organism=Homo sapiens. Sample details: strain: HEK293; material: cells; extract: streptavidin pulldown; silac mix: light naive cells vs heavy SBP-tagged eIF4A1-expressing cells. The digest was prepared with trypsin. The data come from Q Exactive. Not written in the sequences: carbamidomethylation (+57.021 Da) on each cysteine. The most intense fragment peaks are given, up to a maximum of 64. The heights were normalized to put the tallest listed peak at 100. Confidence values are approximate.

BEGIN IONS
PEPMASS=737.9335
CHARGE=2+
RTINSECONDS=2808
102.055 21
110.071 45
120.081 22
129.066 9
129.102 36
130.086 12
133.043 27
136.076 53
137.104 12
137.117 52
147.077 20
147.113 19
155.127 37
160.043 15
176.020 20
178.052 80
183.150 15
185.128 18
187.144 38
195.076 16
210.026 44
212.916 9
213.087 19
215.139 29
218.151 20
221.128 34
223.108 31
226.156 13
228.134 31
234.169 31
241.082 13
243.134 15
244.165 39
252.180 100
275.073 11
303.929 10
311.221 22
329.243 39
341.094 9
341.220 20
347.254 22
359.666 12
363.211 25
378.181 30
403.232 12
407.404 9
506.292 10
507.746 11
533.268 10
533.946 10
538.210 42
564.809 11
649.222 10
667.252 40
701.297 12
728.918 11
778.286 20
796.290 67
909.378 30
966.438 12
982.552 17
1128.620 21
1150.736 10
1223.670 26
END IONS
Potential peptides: not identified
Precursor neutral mass: 1473.852 Da